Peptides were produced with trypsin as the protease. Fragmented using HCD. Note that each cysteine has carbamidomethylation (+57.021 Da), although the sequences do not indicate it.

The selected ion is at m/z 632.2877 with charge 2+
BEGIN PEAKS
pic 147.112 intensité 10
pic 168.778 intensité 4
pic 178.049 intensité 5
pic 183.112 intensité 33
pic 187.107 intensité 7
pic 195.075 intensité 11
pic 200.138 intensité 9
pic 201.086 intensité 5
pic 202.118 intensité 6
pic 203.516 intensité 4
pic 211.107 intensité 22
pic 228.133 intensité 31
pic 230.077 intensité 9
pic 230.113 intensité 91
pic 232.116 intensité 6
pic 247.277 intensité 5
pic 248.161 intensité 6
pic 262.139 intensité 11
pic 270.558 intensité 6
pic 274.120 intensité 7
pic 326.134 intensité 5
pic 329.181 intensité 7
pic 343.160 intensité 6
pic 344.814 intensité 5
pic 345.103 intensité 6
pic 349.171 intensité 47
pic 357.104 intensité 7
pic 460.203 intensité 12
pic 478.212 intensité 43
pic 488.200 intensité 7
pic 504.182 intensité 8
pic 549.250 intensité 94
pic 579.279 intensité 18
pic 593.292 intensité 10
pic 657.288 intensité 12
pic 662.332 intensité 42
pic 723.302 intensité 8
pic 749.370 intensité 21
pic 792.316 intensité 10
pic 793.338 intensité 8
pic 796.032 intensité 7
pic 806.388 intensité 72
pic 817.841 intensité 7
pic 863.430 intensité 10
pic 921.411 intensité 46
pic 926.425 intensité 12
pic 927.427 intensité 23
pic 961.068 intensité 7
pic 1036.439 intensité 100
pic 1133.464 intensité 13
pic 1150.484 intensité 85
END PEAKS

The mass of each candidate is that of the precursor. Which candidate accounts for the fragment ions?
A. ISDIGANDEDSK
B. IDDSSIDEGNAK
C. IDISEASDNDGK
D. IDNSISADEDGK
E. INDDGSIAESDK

Candidate E, INDDGSIAESDK.

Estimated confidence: high
Ion assignments:
147.112: y1
262.139: y2
349.171: y3
478.212: y4
549.250: y5
662.332: y6
749.370: y7
806.388: y8
921.411: y9
1036.439: y10
1150.484: y11
228.133: b2
343.160: b3
460.203: y4-H2O
1133.464: y11-NH3
211.107: b2-NH3
326.134: b3-NH3
200.138: a2
201.086: int AE
230.077: int ND
329.181: int GSIA
345.103: int NDD